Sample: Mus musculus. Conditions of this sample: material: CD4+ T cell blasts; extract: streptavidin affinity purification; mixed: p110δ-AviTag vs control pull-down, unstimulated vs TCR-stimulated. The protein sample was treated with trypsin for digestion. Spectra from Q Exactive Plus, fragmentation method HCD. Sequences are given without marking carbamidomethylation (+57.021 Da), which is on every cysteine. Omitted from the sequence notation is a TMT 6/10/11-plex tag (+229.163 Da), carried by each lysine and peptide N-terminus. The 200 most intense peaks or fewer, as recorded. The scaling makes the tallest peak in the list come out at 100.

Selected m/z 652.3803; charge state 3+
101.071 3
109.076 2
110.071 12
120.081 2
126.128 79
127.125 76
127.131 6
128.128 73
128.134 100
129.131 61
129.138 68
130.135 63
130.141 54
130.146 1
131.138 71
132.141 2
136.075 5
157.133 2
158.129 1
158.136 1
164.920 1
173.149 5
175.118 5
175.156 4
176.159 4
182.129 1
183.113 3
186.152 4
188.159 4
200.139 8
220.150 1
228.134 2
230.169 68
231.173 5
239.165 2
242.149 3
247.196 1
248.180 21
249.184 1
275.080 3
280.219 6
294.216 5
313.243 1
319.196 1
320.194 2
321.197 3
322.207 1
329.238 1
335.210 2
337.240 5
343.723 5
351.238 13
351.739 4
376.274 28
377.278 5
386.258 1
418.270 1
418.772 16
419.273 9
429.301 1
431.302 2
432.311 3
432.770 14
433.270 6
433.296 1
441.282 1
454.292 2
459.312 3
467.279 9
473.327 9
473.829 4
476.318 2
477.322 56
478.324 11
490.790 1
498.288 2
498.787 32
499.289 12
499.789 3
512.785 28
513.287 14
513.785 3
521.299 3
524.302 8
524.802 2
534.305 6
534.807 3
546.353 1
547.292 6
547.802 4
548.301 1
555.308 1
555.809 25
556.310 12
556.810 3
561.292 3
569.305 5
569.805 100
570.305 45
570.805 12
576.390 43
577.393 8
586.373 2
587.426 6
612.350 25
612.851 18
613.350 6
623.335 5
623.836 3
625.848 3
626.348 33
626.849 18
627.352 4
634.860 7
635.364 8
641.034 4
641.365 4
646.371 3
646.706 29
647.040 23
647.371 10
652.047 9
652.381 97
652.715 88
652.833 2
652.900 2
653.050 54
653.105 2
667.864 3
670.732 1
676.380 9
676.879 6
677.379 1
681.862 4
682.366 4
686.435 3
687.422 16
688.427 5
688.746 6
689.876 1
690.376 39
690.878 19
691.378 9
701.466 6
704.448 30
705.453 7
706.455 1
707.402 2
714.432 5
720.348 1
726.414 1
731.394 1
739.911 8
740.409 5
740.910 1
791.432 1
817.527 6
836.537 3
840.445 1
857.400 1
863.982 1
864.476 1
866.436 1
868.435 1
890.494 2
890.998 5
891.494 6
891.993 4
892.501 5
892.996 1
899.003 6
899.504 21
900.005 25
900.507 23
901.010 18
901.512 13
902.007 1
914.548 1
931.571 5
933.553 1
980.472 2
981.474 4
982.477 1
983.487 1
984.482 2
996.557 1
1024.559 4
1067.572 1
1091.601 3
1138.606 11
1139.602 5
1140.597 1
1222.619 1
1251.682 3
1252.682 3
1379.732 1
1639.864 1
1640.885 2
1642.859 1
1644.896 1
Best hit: KNYCNIQVTK
Certainty: 0.99
Share of listed intensity explained: 75%; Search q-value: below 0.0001; Protein: Coatomer subunit delta (Arcn1, Q5XJY5); Protein positions: 476-485; Measured neutral mass: 1954.119 Da
Fragment matches: immonium Q at 101.071; tag reporter at 126.128; tag reporter at 127.125; tag reporter at 127.131; tag reporter at 128.128; tag reporter at 128.134; tag reporter at 129.131; tag reporter at 129.138; tag reporter at 130.135; tag reporter at 130.141; tag reporter at 130.146; tag reporter at 131.138; tag reporter isotope at 132.141; immonium Y at 136.075; internal-NI-CO at 200.139; internal-NI at 228.134; intact tag at 230.169; intact tag isotope at 231.173; y2++ at 239.165; internal-IQ at 242.149; internal-CN at 275.080; b1++ at 294.216; y4-H2O++ at 343.723; b2++ at 351.238; b2++ isotope at 351.739; y1 at 376.274; y1 isotope at 377.278; b3++ at 432.770; b3++ isotope at 433.270; y2-H2O at 459.312; y2 at 477.322; y2 isotope at 478.324; b4++ at 512.785; b4++ isotope at 513.287; b4++ 2nd isotope at 513.785; b5-NH3++ at 561.292; b5++ at 569.805; b5++ isotope at 570.305; b5++ 2nd isotope at 570.805; y3 at 576.390; y3 isotope at 577.393; b1 at 587.426; b6++ at 626.348; b6++ isotope at 626.849; b6++ 2nd isotope at 627.352; precursor-H2O+++ at 646.371; precursor-NH3+++ at 646.706; precursor-NH3+++ isotope at 647.040; precursor-NH3+++ 2nd isotope at 647.371; precursor+++ at 652.381; precursor+++ isotope at 652.715; precursor+++ 2nd isotope at 653.050; b7-NH3++ at 681.862; b7-NH3++ isotope at 682.366; y4-H2O at 686.435; y4-NH3 at 687.422; y4-NH3 isotope at 688.427; b7++ at 690.376; b7++ isotope at 690.878; b7++ 2nd isotope at 691.378; b2 at 701.466; y4 at 704.448; y4 isotope at 705.453; y4 2nd isotope at 706.455; b8-NH3++ at 731.394; b8++ at 739.911; b8++ isotope at 740.409; b8++ 2nd isotope at 740.910; y5 at 817.527; a3 at 836.537; y6-NH3 at 914.548; y6 at 931.571; b4 at 1024.559; y7 at 1091.601; b5 at 1138.606; b5 isotope at 1139.602; b5 2nd isotope at 1140.597; b6 at 1251.682; b6 isotope at 1252.682